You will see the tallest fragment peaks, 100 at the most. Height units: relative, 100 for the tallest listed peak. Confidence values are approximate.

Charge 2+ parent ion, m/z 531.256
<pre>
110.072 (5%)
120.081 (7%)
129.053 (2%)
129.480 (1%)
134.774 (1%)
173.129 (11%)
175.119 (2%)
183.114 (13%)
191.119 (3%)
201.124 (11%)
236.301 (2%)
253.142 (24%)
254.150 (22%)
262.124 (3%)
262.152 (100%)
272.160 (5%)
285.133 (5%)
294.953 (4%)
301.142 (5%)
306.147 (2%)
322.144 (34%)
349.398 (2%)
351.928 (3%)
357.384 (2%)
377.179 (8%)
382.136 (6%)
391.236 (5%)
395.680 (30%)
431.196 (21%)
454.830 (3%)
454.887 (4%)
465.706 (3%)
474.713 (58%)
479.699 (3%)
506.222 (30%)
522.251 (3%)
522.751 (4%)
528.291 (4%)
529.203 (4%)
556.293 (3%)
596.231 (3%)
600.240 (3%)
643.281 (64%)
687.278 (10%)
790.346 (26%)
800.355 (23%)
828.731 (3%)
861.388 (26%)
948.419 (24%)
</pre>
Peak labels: 175.119 y_1, 262.152 y_2, 377.179 y_3, 506.222 y_4, 643.281 y_5, 322.144 y_5++, 790.346 y_6, 395.680 y_6++, 861.388 y_7, 431.196 y_7++, 948.419 y_8, 474.713 y_8++, 201.124 b_2, 272.160 b_3, 556.293 b_5, 800.355 b_7, 465.706 y_8-H2O++, 183.114 b_2-H2O, 254.150 b_3-H2O, 173.129 a_2, 528.291 a_5, 522.251 precursor-H2O++, 285.133 internal-FH, 306.147 internal-SAF, 382.136 internal-HED, 529.203 internal-FHED, 110.072 imm H, 120.081 imm F, 522.751 precursor-H2O++ M+1
Sequences that fit: {"ISAFHEDSR": "firm, 99%"}
Mods: none; Molecular formula: C45H68N14O16; Calculated mass: 1060.4938 Da; Intensity explained: 86%; Bonds covered: 8 of 8; Protein match: Tetratricopeptide repeat protein 4 (TTC4, O95801); Location: 291-299; Species: Homo sapiens; Order not shown by the fragments: none

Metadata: Taxonomy: Homo sapiens. MS/MS fragmentation: HCD.